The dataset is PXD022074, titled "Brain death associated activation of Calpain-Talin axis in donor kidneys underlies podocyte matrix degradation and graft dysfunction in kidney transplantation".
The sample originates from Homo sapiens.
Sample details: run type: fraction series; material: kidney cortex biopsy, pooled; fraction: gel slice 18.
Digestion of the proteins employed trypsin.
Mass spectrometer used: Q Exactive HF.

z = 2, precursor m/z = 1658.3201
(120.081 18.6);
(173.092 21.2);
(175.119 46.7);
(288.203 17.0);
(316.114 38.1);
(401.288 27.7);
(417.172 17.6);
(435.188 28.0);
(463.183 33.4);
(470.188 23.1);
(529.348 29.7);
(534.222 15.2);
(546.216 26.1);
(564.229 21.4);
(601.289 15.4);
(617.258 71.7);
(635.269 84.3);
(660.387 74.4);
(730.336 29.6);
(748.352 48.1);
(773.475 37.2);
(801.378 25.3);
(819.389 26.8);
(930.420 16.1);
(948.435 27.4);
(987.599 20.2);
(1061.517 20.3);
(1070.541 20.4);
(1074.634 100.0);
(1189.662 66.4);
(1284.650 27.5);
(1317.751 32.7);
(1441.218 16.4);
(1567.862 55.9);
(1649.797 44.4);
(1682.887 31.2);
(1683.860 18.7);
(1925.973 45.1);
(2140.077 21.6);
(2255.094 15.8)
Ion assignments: 120.081: immonium F | 173.092: b2 | 175.119: y1 | 288.203: y2 | 316.114: internal DEA | 401.288: y3 | 417.172: b4-H2O | 435.188: b4 | 463.183: internal AFDE | 529.348: y4 | 546.216: b5-H2O | 564.229: b5 | 617.258: b6-H2O | 635.269: b6 | 660.387: y5 | 730.336: b7-H2O | 748.352: b7 | 773.475: y6 | 801.378: b8-H2O | 819.389: b8 | 930.420: b9-H2O | 948.435: b9 | 987.599: y8 | 1061.517: b10 | 1070.541: y18^2 | 1074.634: y9 | 1189.662: y10 | 1284.650: y22^2 | 1317.751: y11 | 1441.218: y25^2 | 1567.862: y13 | 1649.797: p-NH3^2 | 1682.887: y14 | 1925.973: y16 | 2140.077: y18 | 2255.094: y19
Shortlist:
  TAFDEAIAELDTLNEDSYKDSTLIMQLLR | near certain, 99%
Elemental formula: C144H231N35O52S; Mass error: +0.9 ppm; Intensity explained: 95%; Bonds covered: 22 of 28; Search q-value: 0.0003; Source protein: 14-3-3 protein theta (YWHAQ, P27348); Position in protein: 194-222; Taxon: Homo sapiens; Measured neutral mass: 3314.626 Da; Stretches of unproven order: T1-A2, F3-D4, T12-L13, N14-E15, S17-Y18, T22-L23